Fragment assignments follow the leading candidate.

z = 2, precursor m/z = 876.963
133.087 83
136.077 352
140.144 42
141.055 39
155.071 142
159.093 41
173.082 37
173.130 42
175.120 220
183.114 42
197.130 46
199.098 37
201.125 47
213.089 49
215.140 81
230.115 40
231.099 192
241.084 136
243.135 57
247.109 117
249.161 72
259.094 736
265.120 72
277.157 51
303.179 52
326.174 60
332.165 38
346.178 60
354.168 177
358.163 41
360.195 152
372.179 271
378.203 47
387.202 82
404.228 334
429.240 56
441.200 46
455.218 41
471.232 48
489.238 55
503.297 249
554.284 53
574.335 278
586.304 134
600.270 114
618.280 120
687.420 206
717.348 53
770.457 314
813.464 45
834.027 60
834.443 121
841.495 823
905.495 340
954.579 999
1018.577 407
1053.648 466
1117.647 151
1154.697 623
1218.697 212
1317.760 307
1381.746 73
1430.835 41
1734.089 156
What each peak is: 175.120 -> y1 +R, 303.179 -> y2 +Q, 404.228 -> y3 +T, 503.297 -> y4 +V, 574.335 -> y5 +A, 687.420 -> y6 +I, 905.495 -> y8 +AM[Oxidation], 1018.577 -> y9 +L, 1117.647 -> y10 +V, 1218.697 -> y11 +T, 259.094 -> b2 +EE, 372.179 -> b3 +L, 387.202 -> y3-17, 770.457 -> y7-64, 841.495 -> y8-64, 954.579 -> y9-64, 1053.648 -> y10-64, 1154.697 -> y11-64, 1317.760 -> y12-64, 241.084 -> b2-18, 354.168 -> b3-18, 618.280 -> b5-18, 717.348 -> b6-18, 231.099 -> a2, 173.130 -> internal TV-28, 183.114 -> internal TV-18, 201.125 -> internal TV, 215.140 -> internal EL-28, 230.115 -> internal TQ, 243.135 -> internal EL, 247.109 -> internal YT-18, 249.161 -> internal LY-28, 265.120 -> internal YT, 277.157 -> internal LY, 332.165 -> internal LAM[Oxidation], 360.195 -> internal LYT-18, 378.203 -> internal LYT, 136.077 -> Imm-Y
Sequence: EELYTVLAM[Oxidation]IAVTQR
Posterior probability: 0.99
Close rivals: none
PTMs: oxidation on M9
Bonds covered: 12 of 14
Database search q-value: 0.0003
From protein: Synergin gamma (SYNRG, Q9UMZ2)
Location: 353-367
Observed mass: 1751.911 Da

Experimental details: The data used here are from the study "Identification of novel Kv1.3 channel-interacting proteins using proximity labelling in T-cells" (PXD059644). The sample material stems from Homo sapiens. Proximity-labelling proteomics to find proteins interacting with the Kv1.3 potassium channel in Jurkat T cells. TurboID was fused to the N or C terminus of Kv1.3, or to a C-terminal fusion lacking the PDZ-binding motif, and stably expressed. Biotinylated proteins (streptavidin pull-down) and whole-cell proteomes were compared with untransduced control cells (n=3 per group). Sample details: strain: Jurkat clone E6-1; material: cells; medium: RPMI-1640 with 10% FBS. Digestion enzyme: trypsin. These spectra were measured on Q Exactive. These are deconvoluted peaks, so an ion of higher charge, the precursor included, can appear at its 1+ m/z.